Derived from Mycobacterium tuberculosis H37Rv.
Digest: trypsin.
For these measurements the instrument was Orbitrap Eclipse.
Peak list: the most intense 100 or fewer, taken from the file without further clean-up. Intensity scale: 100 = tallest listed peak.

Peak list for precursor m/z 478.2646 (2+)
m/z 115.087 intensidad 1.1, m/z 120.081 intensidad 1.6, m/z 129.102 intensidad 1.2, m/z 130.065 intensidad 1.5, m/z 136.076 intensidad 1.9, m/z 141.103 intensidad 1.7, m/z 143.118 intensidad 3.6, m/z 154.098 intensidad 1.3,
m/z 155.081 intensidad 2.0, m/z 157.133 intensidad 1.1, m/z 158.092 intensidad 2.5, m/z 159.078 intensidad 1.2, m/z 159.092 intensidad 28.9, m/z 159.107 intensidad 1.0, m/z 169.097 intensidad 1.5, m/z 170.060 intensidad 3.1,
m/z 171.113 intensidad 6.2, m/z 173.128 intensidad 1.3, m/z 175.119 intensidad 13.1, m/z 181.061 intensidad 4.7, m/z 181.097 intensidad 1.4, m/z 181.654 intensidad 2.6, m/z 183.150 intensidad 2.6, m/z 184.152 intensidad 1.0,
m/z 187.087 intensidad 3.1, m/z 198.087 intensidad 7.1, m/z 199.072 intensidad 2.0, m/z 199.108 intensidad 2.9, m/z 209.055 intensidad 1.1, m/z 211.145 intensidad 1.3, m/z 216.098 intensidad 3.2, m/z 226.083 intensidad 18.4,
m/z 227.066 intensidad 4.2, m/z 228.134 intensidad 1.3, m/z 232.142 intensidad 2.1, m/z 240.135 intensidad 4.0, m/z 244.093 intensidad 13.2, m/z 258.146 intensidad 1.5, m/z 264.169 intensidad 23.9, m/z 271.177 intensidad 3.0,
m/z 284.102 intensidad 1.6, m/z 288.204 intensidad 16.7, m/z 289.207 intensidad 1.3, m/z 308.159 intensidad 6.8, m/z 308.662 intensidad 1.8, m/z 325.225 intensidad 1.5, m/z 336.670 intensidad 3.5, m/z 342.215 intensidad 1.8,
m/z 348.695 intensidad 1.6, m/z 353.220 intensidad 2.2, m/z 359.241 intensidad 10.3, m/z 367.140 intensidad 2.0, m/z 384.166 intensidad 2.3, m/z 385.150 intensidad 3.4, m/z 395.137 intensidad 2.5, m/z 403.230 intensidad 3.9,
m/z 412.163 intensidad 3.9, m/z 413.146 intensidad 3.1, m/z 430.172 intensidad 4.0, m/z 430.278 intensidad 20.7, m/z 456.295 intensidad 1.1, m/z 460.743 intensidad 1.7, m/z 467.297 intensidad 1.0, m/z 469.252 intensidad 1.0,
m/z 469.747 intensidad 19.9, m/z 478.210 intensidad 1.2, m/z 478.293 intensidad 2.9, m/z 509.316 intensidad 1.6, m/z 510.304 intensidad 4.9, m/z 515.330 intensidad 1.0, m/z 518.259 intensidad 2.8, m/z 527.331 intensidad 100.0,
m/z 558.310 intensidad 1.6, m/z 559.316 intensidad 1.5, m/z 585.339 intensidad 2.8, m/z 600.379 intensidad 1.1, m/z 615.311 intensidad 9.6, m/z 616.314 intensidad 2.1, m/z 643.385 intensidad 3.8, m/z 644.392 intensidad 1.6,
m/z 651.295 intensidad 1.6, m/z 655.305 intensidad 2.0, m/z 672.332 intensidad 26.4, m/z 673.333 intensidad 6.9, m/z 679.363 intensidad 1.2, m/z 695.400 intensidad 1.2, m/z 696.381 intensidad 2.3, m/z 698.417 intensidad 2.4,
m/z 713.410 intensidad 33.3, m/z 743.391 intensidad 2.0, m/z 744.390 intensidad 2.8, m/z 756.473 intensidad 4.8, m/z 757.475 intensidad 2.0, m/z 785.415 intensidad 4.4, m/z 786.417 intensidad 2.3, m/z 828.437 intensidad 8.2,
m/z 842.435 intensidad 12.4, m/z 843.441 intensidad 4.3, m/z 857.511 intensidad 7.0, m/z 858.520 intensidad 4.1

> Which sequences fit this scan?
1. LGLGPDDLR, 99%

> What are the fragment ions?
143.12  a(2)
158.09  y(1)-NH3
171.11  b(2)
175.12  y(1)
228.13  GLG internal
271.18  y(2)-NH3
288.20  y(2)
289.21  y(2) isotope
308.16  y(5)²⁺
308.66  y(5)²⁺ isotope
336.67  y(6)²⁺
403.23  y(3)
469.75  parent-NH3²⁺
518.26  y(4)
615.31  y(5)
616.31  y(5) isotope
655.31  y(6)-NH3
672.33  y(6)
673.33  y(6) isotope
785.42  y(7)
786.42  y(7) isotope
842.44  y(8)
843.44  y(8) isotope
Probable second peptide in the scan: QDWPAALR, charge 2, m/z 478.75; its peaks: b(2) 244.09, y(3) 359.24, b(3) 430.17, y(4) 430.28, y(5) 527.33, y(6) 713.41, y(7) 828.44